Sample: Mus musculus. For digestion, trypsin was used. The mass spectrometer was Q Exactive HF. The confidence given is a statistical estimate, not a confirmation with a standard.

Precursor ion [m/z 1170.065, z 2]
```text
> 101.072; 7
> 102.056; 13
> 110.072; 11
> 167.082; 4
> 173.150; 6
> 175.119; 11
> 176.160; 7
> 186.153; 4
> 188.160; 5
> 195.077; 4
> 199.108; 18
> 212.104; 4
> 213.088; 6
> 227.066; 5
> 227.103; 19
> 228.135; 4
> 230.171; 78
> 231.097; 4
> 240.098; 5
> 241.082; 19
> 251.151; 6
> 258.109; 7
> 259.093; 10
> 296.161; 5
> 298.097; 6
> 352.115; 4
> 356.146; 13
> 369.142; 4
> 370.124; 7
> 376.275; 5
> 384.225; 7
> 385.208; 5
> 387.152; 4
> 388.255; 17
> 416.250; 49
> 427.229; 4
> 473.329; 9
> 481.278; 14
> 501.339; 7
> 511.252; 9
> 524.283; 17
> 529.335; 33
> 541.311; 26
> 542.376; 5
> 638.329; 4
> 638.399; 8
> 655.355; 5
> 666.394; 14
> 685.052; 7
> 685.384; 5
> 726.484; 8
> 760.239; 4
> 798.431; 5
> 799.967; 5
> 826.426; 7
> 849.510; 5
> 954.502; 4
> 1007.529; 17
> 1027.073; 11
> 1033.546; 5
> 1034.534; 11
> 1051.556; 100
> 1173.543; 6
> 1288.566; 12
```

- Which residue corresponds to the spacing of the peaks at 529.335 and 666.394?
  For a gap of 137.059, the match is histidine (H), with residue mass 137.059.

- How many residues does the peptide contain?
  Length: 18 residues.

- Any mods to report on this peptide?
  Yes. Mods: a TMT 6/10/11-plex tag on the N-terminus and carbamidomethylation on C4.

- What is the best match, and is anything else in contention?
  1. (+229.16)-WLHC(+57.02)MTDDPPTTNPPTAR [0.99]

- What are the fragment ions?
  175.119 is y1, 541.311 is y5, 655.355 is y6, 954.502 is y9, 1051.556 is y10, 416.250 is b1, 529.335 is b2, 666.394 is b3, 826.426 is b4, 1173.543 is b7, 1288.566 is b8, 427.229 is y4-NH3, 524.283 is y5-NH3, 638.329 is y6-NH3, 1033.546 is y10-H2O, 1034.534 is y10-NH3, 388.255 is a1, 501.339 is a2, 638.399 is a3, 798.431 is a4, 199.108 is int(PT), 212.104 is int(NP), 213.088 is int(DP), 251.151 is int(LH), 296.161 is int(PPT), 298.097 is int(HC(+57.02)), 511.252 is int(PPTTN), 110.072 is Imm-H, 230.171 is whole tag

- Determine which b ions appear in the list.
  b1, b2, b3, b4, b7 and b8.

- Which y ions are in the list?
  y1, y5, y6, y9 and y10.

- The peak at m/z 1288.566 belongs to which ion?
  It is b8 at m/z 1288.566: the first 8 residues (WLHCMTDD), charge 1+.